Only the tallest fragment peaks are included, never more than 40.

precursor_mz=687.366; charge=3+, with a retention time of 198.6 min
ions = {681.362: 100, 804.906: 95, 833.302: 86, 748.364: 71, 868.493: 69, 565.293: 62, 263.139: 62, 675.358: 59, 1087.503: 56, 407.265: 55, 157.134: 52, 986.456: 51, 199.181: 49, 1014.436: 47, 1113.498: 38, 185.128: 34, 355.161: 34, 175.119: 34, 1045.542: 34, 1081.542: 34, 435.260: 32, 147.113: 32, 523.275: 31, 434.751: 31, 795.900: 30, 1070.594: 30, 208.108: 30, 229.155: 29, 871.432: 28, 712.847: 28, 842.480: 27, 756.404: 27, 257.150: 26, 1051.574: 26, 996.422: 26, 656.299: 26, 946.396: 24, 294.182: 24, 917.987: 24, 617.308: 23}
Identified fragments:
y1	175.119
b2-H2O	208.108
b4-NH3	435.260
y11²⁺	656.299
precursor-H2O³⁺	681.362
y12²⁺	712.847
y13²⁺	748.364
y6	756.404
y14-H2O²⁺	795.900
y14²⁺	804.906
y7	871.432
y16²⁺	917.987
y8	986.456
y9	1087.503
Top candidate: QPLILALSHTN(deam)DYASFIR [99%]
Modifications: deamidation on N11; Molecular formula: C94H146N24O28; Precursor neutral mass: 2059.076 Da

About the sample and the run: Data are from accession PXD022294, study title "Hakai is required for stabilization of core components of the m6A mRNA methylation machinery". The sample was taken from Drosophila melanogaster. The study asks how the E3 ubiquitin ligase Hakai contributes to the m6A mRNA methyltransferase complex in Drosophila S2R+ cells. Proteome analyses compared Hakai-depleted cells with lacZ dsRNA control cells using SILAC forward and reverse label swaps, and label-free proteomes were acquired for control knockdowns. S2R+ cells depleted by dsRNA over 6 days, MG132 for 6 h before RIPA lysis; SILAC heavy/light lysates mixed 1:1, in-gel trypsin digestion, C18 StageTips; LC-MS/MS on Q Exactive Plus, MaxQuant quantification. Recorded for this sample: strain: S2R+; material: cells; genotype: control knockdown (lacZ dsRNA). Proteolytic enzyme: trypsin. Fragmentation: HCD; instrument: Q Exactive Plus.